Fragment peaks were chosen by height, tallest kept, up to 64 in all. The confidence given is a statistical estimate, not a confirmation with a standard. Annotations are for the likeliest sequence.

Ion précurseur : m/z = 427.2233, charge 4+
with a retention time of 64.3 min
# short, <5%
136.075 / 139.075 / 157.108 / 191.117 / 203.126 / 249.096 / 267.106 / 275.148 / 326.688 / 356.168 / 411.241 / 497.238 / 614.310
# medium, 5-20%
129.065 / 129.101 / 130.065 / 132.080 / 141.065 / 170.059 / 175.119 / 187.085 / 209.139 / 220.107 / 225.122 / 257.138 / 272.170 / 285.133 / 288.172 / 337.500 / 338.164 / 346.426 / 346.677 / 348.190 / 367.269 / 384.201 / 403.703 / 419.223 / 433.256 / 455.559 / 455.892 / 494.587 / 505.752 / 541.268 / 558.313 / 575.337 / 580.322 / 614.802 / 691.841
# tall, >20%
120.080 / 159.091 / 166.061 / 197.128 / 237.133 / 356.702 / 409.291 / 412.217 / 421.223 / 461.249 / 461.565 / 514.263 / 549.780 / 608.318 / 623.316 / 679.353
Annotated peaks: immonium F at 120.080, y1-18 at 157.108, immonium W at 159.091, y1 at 175.119, a2 at 197.128, VH-28 internal at 209.139, b2 at 225.122, VH internal at 237.133, EH-18 internal at 249.096, HF-28 internal at 257.138, EH internal at 267.106, y2 at 272.170, HF internal at 285.133, y4^2 at 288.172, y10^4 at 346.426, y10^4 iso1 at 346.677, y5-17^2 at 348.190, HFA internal at 356.168, y5^2 at 356.702, VHF internal at 384.201, y3-17 at 411.241, y6-18^2 at 412.217, y6^2 at 421.223, a4 at 433.256, b4 at 461.249, y10^3 at 461.565, y11^3 at 494.587, y7-17^2 at 505.752, y7^2 at 514.263, y8-17^2 at 541.268, y8^2 at 549.780, y4-17 at 558.313, y4 at 575.337, a5 at 580.322, b5 at 608.318, y9-18^2 at 614.310, y9-17^2 at 614.802, y9^2 at 623.316, b6 at 679.353, y10^2 at 691.841
Proposed peptide: (-17.03)-QLVHFAWEHFRPR
P(correct): 99%
PTMs: cyclisation to pyroglutamate on the N-terminus | Elemental formula: C82H112N24O17 | Calculated monoisotopic mass: 1704.8637 Da | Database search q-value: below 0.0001 | Precursor neutral mass: 1704.864 Da | Residues the ladder does not order: Q1-L2, F10-R11

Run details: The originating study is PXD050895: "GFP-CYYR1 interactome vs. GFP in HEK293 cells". Organism(s): Homo sapiens. Experimental condition: strain: HEK293; material: cell lysate; extract: GFP-Trap affinity pull-down. Protein cleavage by trypsin. Peptides were fragmented with HCD and the spectra were recorded on Q Exactive HF-X.